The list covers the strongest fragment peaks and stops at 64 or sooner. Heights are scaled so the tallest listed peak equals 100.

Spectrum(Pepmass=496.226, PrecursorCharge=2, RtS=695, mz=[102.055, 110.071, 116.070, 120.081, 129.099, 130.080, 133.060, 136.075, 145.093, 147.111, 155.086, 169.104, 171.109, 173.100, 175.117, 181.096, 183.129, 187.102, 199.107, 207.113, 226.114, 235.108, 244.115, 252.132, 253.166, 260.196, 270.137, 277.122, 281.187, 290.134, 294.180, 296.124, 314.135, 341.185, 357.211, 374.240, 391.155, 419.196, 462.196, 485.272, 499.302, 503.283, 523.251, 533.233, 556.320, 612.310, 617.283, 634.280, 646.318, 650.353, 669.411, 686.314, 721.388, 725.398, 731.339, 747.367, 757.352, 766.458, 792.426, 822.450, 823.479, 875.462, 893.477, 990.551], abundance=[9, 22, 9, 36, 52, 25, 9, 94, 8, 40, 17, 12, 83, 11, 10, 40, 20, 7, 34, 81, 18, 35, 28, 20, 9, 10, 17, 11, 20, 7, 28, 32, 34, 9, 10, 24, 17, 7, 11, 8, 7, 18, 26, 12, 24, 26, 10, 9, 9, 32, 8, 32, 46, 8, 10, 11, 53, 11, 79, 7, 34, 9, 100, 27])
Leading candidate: AYAYGGDFK (fairly confident)
Share of listed intensity explained: 27%; Residues whose order the peaks leave open: A1-Y2, G5-D7
Assignments: immonium F = 120.081, immonium Y = 136.075, y1 = 147.111, a2 = 207.113, b2 = 235.108, y2 = 294.180, y5 = 523.251, y6 = 686.314, y7 = 757.352

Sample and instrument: The digest was prepared with trypsin.